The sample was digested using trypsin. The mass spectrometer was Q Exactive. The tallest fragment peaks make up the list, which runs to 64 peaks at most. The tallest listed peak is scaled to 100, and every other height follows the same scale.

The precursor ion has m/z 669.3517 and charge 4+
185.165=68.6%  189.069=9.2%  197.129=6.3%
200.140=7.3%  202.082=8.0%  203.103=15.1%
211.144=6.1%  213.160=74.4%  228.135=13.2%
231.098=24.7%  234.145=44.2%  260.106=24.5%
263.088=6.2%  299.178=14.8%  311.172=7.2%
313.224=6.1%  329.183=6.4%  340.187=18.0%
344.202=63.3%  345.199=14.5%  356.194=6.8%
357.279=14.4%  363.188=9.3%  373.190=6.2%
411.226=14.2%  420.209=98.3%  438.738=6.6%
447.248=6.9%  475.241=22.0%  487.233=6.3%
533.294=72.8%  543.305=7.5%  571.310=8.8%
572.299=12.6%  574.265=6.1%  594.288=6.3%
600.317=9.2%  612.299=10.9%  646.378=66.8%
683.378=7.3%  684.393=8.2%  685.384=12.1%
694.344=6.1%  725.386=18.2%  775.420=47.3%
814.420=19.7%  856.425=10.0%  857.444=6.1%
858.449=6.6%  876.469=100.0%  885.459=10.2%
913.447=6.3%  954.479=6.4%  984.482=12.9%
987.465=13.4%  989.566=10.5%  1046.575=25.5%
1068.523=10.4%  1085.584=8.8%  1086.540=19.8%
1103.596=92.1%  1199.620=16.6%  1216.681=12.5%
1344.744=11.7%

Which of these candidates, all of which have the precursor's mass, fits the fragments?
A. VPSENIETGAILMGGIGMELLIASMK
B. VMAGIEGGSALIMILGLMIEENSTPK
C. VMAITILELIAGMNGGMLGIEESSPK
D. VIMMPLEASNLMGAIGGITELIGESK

D - VIMMPLEASNLMGAIGGITELIGESK. Matching b and y ions: 1 for A, 0 for B, 1 for C and 21 for D.

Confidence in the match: very strong
Labelled peaks:
y2 +SK	234.145
y3 +E	363.188
y4 +G	420.209
y5 +I	533.294
y6 +L	646.378
y7 +E	775.420
y8 +T	876.469
y8^2+	438.738
y10 +GI	1046.575
y11 +G	1103.596
y12 +I	1216.681
y14 +GA	1344.744
b2 +VI	213.160
b3 +M	344.202
b4 +M	475.241
b5 +P	572.299
b6 +L	685.384
b7 +E	814.420
b8 +A	885.459
b10 +SN	1086.540
b11 +L	1199.620
y11-18	1085.584
b9-18	954.479
b10-18	1068.523
a2	185.165
a4	447.248
int MG	189.069
int NL-28	200.140
int SN	202.082
int TE-28	203.103
int PL	211.144
int NL	228.135
int TE	231.098
int MGA	260.106
int MM	263.088
int GGIT	329.183
int PLE	340.187
int LMGA	373.190
int PLEA	411.226
int PLEASN	612.299